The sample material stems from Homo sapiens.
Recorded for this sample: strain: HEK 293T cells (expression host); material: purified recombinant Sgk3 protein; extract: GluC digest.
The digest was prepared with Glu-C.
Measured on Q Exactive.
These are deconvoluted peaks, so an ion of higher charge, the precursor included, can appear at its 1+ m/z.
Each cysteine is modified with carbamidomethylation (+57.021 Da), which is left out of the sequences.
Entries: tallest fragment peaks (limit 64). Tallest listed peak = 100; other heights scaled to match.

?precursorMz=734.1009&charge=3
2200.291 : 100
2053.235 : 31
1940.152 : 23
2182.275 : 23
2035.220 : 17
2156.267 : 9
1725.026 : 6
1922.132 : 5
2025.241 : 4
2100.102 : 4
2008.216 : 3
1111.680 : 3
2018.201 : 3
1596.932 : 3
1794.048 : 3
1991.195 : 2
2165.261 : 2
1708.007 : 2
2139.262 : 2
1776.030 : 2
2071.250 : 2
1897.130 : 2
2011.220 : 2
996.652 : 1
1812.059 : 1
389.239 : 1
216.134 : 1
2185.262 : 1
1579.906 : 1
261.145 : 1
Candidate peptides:
* KATRKRVRDALTAEKSKIE, probability 90%
PTMs: none; Chemical formula: C93H170N32O29; Monoisotopic mass: 2199.2811 Da; Mass error: -0.1 ppm; Intensity explained: 78%; Bonds covered: 7 of 18; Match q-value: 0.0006; From protein: Calcyclin-binding protein (CACYBP, Q9HB71); Protein's organism: Homo sapiens; Measured neutral mass: 2199.281 Da; Residues whose order the peaks leave open: K1-R8, A10-E14
Peak identities: y2 (261.15), y3 (389.24), b8 (996.65), b9 (1111.68), b14-NH3 (1579.91), b14 (1596.93), b15-NH3 (1708.01), b15 (1725.03), b16-H2O (1794.05), b16 (1812.06), b17-H2O (1922.13), b17 (1940.15), a18 (2025.24), b18-H2O (2035.22), b18 (2053.24), prec (2200.29)